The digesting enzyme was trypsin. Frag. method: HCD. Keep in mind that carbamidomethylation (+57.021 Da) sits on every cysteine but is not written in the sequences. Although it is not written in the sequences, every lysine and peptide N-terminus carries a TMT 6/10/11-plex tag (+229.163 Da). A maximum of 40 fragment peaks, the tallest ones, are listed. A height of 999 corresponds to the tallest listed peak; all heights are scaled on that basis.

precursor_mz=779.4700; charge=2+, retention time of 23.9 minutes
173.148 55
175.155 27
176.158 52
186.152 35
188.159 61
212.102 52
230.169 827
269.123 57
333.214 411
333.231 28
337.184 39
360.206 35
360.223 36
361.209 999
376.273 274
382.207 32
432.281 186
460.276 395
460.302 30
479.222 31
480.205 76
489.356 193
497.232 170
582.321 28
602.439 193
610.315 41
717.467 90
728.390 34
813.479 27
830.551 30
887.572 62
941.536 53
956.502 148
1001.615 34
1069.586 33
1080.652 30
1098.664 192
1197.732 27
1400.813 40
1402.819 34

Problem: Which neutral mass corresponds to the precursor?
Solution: 1556.925 Da = 2 × (m/z − 1.00728).

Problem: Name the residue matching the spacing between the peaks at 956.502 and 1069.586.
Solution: Gap of 113.084 observed, consistent with residue mass 113.084 for leucine or isoleucine (L/I).

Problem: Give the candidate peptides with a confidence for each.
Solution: MVPNGLDILK, probability 99%

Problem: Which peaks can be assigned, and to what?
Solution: 212.102 PN internal, 230.169 cleaved tag, 269.123 PNG internal, 333.214 a1, 361.209 b1, 376.273 y1, 382.207 PNGL internal, 432.281 a2, 460.276 b2, 489.356 y2, 497.232 PNGLD internal, 602.439 y3, 610.315 PNGLDI internal, 717.467 y4, 728.390 b5, 830.551 y5, 887.572 y6, 956.502 b7, 1001.615 y7, 1069.586 b8, 1080.652 y8-H2O, 1098.664 y8, 1197.732 y9

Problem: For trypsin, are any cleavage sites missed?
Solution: It has none.